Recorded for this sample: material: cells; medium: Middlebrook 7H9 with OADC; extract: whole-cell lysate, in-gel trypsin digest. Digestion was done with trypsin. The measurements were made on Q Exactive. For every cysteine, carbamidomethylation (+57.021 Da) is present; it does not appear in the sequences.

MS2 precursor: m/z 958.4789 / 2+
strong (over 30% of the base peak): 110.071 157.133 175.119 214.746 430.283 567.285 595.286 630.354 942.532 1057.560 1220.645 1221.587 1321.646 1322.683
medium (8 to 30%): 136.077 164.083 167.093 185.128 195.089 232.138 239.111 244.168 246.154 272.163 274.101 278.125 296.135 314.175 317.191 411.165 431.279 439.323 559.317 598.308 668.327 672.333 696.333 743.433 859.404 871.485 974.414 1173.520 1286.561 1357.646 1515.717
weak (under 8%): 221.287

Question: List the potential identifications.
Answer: ALSEGHTYDAQIAELAAR (prob. 0.99)

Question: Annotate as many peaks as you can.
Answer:
175.119  y1
246.154  y2
317.191  y3
430.283  y4
559.317  y5
630.354  y6
743.433  y7
871.485  y8
942.532  y9
1057.560  y10
1220.645  y11
185.128  b2
272.163  b3
595.286  b6
696.333  b7
859.404  b8
974.414  b9
1173.520  b11
1357.646  b13
157.133  a2
244.168  a3
567.285  a6
167.093  internal GH-CO
195.089  internal GH
274.101  internal SEG
278.125  internal GHT-H2O
296.135  internal GHT
411.165  internal SEGH
110.071  imm H
136.077  imm Y

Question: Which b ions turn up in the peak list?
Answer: b2, b3, b6, b7, b8, b9, b11 and b13.

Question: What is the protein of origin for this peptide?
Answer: Transaldolase (tal, P9WG33), residues 55 to 72.